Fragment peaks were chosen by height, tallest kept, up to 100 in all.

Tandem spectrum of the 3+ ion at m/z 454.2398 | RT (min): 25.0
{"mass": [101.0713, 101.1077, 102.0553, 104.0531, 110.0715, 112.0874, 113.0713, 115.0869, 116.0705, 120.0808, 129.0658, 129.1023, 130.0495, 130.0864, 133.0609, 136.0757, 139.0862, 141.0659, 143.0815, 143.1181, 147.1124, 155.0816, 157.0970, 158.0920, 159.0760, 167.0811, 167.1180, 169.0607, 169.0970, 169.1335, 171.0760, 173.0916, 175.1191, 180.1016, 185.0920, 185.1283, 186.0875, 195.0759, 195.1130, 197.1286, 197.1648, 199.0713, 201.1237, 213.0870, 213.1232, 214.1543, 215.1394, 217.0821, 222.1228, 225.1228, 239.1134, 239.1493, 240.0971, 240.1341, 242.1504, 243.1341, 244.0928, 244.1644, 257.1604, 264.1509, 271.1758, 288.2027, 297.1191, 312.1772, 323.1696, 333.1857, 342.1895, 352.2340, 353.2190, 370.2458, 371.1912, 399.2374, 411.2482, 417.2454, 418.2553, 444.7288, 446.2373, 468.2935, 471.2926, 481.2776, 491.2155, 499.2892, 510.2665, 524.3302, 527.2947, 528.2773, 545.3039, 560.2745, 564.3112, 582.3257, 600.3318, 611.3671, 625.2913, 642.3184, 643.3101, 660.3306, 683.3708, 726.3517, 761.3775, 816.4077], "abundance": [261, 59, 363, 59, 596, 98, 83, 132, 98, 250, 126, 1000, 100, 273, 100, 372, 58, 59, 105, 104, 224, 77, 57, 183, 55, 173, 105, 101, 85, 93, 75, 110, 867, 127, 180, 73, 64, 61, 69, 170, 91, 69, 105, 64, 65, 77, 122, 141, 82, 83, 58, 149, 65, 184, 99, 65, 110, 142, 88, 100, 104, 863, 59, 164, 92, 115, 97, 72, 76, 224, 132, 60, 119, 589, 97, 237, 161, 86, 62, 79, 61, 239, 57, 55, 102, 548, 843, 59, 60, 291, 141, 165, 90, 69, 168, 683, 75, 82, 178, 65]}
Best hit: KQLETTDQELR (prob. 0.99)
Modified residues: none
Monoisotopic mass: 1359.6994 Da
Matched intensity: 55%
Cleavages seen: 9 of 10
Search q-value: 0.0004
Protein match: LD40944p (anon-WO0140519.201, Q7K4G8)
Location: 301-311
Organism: Drosophila melanogaster
Stretches of unproven order: K1-Q2
Peaks accounted for: [(175.1191, "y1"), (288.2027, "y2"), (417.2454, "y3"), (545.3039, "y4"), (660.3306, "y5"), (761.3775, "y6"), (257.1604, "b2"), (370.2458, "b3"), (499.2892, "b4"), (600.3318, "b5"), (816.4077, "b7"), (158.0920, "y1-NH3"), (271.1758, "y2-NH3"), (399.2374, "y3-H2O"), (527.2947, "y4-H2O"), (528.2773, "y4-NH3"), (264.1509, "y4-H2O++"), (642.3184, "y5-H2O"), (643.3101, "y5-NH3"), (239.1493, "b2-H2O"), (240.1341, "b2-NH3"), (120.0808, "b2-H2O++"), (352.2340, "b3-H2O"), (353.2190, "b3-NH3"), (481.2776, "b4-H2O"), (582.3257, "b5-H2O"), (683.3708, "b6-H2O"), (342.1895, "b6-H2O++"), (101.1077, "a1"), (471.2926, "a4"), (199.0713, "int. TD-H2O"), (214.1543, "int. QL-CO"), (215.1394, "int. LE-CO"), (217.0821, "int. TD"), (225.1228, "int. LE-H2O"), (242.1504, "int. QL"), (243.1341, "int. LE"), (244.0928, "int. DQ"), (371.1912, "int. QLE"), (101.0713, "imm Q"), (102.0553, "imm E"), (112.0874, "imm R-NH3")]

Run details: organism=Drosophila melanogaster. Digest: trypsin. How were the spectra acquired? On Q Exactive, using HCD.